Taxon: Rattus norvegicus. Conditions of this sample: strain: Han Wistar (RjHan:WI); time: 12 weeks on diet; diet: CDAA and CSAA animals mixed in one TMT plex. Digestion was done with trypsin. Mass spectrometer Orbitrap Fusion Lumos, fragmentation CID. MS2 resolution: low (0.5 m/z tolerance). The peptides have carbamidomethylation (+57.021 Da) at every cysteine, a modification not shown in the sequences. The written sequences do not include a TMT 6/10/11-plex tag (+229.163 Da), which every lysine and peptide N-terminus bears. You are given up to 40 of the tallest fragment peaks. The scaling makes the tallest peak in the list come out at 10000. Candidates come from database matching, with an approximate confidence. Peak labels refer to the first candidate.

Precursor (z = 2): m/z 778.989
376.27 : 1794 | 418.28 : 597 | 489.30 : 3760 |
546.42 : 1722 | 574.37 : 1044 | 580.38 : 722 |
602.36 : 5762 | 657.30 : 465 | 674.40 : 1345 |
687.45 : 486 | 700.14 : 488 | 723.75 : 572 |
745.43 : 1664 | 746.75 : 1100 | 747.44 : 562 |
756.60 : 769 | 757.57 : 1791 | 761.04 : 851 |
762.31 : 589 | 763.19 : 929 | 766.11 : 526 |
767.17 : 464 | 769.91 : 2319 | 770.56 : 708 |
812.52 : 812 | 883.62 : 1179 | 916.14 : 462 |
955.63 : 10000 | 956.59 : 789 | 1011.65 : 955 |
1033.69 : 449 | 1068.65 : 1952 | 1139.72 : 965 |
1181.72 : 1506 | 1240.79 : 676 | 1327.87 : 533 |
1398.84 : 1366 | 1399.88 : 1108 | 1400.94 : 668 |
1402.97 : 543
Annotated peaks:
- y1, 376.27
- b2, 418.28
- b3 or y2, 489.30
- y3, 546.42
- a4, 574.37
- b4, 602.36
- y4, 674.40
- y5, 745.43
- prec-H2O^2, 769.91
- b6, 812.52
- b7, 883.62
- y7, 955.63
- y7 13C, 956.59
- b8, 1011.65
- b9 or y8, 1068.65
- y9, 1139.72
- b10, 1181.72
- y10, 1240.79
Proposed peptides:
1) STALPLAQGIK (0.99)
Modifications: only the fixed ones; Calculated mass: 1555.9703 Da; Cleavages seen: 7 of 10; Organism: Rattus norvegicus; Residues the ladder does not order: A3-L4, P5-L6, G9-I10